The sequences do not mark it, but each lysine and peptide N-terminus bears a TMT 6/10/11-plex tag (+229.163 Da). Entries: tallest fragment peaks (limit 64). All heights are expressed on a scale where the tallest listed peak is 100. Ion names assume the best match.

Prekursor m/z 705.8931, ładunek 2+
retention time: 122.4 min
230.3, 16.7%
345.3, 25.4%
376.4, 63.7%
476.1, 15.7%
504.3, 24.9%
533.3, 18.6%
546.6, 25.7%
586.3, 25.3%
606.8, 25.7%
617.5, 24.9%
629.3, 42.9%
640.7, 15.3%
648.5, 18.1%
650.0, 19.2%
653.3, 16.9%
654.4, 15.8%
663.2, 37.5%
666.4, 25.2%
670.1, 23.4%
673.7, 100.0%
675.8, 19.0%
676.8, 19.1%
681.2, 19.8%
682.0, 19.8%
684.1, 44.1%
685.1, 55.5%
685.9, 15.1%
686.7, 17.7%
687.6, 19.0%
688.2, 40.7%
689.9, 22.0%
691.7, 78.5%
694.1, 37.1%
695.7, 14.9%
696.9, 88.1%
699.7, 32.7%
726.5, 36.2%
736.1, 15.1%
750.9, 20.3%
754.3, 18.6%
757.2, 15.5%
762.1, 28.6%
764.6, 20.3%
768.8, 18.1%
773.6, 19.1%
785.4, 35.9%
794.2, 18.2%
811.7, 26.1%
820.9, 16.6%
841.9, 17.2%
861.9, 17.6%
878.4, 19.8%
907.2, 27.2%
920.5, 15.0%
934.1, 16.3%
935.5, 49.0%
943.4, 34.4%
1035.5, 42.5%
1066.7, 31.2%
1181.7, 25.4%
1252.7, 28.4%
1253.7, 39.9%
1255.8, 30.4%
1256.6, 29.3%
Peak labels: 345.3 b1; 376.4 y1; 476.1 b2; 504.3 y2; 533.3 b3; 617.5 y3; 629.3 b5-H2O; 696.9 prec-H2O++; 764.6 y4; 794.2 b6; 878.4 y6; 935.5 y7; 1035.5 b8; 1066.7 y8
Leading candidate: DMGGGFLQK, 99%
Mods: only the fixed ones; Precursor mass error: -1.9 ppm; Bond coverage: 7 of 8; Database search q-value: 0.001

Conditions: Enzyme: trypsin. The fragmentation method was CID, and the measurements were made on Orbitrap Fusion Lumos. Fragment m/z values are accurate only to about 0.5.